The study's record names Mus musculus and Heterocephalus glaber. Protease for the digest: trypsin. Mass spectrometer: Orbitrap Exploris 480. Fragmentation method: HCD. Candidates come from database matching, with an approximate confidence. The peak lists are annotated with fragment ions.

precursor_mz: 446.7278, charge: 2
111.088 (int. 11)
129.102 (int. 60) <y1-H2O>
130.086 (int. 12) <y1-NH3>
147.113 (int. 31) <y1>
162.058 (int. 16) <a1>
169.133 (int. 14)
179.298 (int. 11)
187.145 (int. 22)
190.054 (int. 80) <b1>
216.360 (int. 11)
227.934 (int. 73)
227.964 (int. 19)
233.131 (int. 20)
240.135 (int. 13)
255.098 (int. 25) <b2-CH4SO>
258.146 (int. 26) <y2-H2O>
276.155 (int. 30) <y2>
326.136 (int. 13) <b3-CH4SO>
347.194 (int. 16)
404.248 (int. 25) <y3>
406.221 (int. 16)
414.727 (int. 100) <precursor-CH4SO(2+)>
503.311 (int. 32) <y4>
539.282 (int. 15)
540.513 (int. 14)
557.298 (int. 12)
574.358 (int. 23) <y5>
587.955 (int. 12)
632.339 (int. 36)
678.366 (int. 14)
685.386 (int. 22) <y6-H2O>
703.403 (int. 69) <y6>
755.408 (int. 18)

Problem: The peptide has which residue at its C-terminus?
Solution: Lysine, i.e. K.

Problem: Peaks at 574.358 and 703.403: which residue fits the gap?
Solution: gap=129.045; residue=glutamate (E); residue mass=129.043

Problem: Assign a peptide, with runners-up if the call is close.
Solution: [Acetyl]-M[Oxidation]EAVKEK (confidence 0.99)

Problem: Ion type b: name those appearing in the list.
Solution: b1.

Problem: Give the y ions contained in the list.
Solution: y1, y2, y3, y4, y5 and y6.